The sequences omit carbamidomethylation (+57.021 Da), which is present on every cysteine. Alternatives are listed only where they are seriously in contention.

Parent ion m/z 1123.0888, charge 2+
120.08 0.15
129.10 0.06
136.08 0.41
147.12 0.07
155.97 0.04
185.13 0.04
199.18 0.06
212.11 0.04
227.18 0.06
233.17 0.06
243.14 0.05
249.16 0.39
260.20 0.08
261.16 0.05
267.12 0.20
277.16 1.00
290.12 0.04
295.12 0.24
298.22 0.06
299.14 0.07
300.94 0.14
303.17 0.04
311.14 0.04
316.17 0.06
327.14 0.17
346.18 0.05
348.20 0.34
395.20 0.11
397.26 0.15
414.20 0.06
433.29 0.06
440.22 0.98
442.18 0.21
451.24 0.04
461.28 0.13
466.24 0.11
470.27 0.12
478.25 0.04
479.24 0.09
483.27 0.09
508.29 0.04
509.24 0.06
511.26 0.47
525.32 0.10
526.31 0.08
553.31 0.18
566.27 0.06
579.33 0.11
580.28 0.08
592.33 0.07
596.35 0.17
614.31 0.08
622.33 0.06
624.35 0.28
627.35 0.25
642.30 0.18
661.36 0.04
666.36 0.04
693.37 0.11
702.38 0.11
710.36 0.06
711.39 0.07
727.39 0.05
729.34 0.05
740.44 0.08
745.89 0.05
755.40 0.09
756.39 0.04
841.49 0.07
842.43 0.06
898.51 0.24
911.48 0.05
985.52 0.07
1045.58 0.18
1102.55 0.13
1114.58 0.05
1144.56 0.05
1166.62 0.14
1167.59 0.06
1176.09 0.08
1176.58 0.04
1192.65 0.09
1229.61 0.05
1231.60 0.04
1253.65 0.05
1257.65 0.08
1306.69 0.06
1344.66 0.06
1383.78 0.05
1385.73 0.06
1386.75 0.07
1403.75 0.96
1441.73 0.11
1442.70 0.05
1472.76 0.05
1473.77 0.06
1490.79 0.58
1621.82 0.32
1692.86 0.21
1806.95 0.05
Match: IYYLAMSPNFFGTITEHLK 0.99
PTMs: none
Calculated monoisotopic mass: 2244.1289 Da
Explained intensity: 68%
Bond coverage: 17 of 18
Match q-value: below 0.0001
Order taken from the database: I1-Y2
Labelled peaks:
277.16: b2
440.22: b3
1403.75: y12
1490.79: y13
511.26: YYLA internal
136.08: immonium Y
249.16: a2
348.20: YLA internal
1621.82: y14
624.35: b5
627.35: y5
898.51: y8
1692.86: y15
1045.58: y9
553.31: b4
327.14: YY internal
596.35: a5
397.26: y3
120.08: immonium F
693.37: y12-H2O²⁺
702.38: y12²⁺
525.32: a4
479.24: YLAM internal
1192.65: y10
755.40: b6
740.44: y6
260.20: y2
526.31: y4
299.14: SPN internal
147.12: y1
841.49: y7
842.43: b7
1473.77: y13-NH3
129.10: y1-H2O
316.17: LAM internal
1306.69: y11
1385.73: y12-H2O
745.89: y13²⁺
1114.58: p-NH3²⁺
727.39: a6
1472.76: y13-H2O
290.12: AMS internal
212.11: PN internal
508.29: y4-H2O
185.13: LA internal
Another precursor seems to contribute: MYFIETSFFPTTNYSVSTSPFFNHYTIK, charge 3, m/z 1123.88; its peaks: b2 295.12, b3 442.18, y9 1166.62, y10 1253.65, y12 1441.73

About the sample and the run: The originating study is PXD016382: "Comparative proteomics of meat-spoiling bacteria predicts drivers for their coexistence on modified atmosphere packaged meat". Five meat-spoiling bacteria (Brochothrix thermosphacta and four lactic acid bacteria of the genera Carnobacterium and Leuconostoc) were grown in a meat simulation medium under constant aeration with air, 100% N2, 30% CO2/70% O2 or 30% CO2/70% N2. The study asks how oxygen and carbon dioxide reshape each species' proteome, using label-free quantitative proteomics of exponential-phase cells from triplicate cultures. The protease used was trypsin. The instrument was Q Exactive HF-X, and the fragmentation method was HCD.